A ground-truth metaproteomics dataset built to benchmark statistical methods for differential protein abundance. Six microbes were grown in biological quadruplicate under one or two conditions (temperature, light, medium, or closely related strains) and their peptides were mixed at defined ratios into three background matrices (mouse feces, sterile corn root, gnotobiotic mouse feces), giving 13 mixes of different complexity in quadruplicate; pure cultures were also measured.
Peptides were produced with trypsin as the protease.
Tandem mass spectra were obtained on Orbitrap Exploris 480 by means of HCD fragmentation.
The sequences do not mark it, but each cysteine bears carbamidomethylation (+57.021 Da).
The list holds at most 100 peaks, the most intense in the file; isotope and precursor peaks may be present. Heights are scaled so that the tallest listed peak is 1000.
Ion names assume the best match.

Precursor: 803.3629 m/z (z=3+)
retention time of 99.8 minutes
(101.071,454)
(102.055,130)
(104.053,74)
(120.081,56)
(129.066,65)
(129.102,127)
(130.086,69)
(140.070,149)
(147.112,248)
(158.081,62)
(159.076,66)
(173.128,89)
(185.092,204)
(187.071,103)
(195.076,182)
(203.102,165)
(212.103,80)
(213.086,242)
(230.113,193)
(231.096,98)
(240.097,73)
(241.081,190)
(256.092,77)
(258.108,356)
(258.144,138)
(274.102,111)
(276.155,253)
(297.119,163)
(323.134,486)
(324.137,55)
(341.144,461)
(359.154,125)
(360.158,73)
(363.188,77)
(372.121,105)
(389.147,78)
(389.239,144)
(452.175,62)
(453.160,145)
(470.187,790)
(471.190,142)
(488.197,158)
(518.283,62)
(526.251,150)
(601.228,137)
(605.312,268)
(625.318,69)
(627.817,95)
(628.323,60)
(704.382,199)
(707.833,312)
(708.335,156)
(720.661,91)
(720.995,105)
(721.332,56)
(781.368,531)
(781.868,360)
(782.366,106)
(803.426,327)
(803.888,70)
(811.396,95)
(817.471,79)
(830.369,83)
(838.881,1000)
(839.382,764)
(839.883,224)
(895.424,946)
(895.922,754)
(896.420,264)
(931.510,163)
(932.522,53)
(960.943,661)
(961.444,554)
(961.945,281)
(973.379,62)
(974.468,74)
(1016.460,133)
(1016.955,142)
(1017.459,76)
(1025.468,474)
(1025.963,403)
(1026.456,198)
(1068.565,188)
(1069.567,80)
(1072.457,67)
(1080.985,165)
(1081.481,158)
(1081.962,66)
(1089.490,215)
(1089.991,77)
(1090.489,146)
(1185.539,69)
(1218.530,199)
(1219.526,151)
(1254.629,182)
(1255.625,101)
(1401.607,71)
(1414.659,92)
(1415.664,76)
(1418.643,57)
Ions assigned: y1 at 147.112; y2 at 276.155; y3 at 389.239; y4 at 518.283; y5 at 605.312; y6 at 704.382; y7 at 817.471; y8 at 931.510; y9 at 1068.565; y11 at 1254.629; y11(2+) at 627.817; y12 at 1414.659; y12(2+) at 707.833; y13(2+) at 781.368; y14(2+) at 838.881; y15(2+) at 895.424; y16(2+) at 960.943; y17(2+) at 1025.468; y18(2+) at 1089.490; b2 at 231.096; b3 at 359.154; b4 at 488.197; y1-18 at 129.102; y1-17 at 130.086; y2-18 at 258.144; y14-17(2+) at 830.369; y17-18(2+) at 1016.460; y18-17(2+) at 1080.985; b2-18 at 213.086; b3-18 at 341.144; b4-18 at 470.187; b5-18 at 601.228; a1 at 102.055; a2 at 203.102; TQ-18 internal at 212.103; TQ internal at 230.113; QE-18 internal at 240.097; QE internal at 258.108; MLD internal at 360.158; QEM internal at 389.147; imm(Q) at 101.071; imm(M) at 104.053; imm(F) at 120.081; b4-18 isotope at 471.190; y11(2+) isotope at 628.323; y12(2+) isotope at 708.335; y13(2+) isotope at 781.868; y13(2+) 2nd isotope at 782.366; y14(2+) isotope at 839.382; y14(2+) 2nd isotope at 839.883; y15(2+) isotope at 895.922; y15(2+) 2nd isotope at 896.420; y8 isotope at 932.522; y16(2+) isotope at 961.444; y16(2+) 2nd isotope at 961.945; y17-18(2+) isotope at 1016.955; y17-18(2+) 2nd isotope at 1017.459; y17(2+) isotope at 1025.963; y17(2+) 2nd isotope at 1026.456; y9 isotope at 1069.567; y18-17(2+) isotope at 1081.481; y18(2+) isotope at 1089.991; y18(2+) 2nd isotope at 1090.489; y11 isotope at 1255.625; y12 isotope at 1415.664
Potential peptides:
  ETQEMLDFCGEHNIVSEIEK (very strong)
Modified residues: only the fixed ones
Formula: C101H158N26O38S2
Error: -0.1 ppm
Explained intensity: 79%
Backbone bonds with an ion: 17 of 19
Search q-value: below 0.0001
Apparently also in the isolation window: GESLEDYWVYTDK [z=2] - b2 at 187.071; b3 at 274.102; y3 at 363.188; y4 at 526.251; y5 at 625.318; y6 at 811.396; y9 at 1218.530; y11 at 1418.643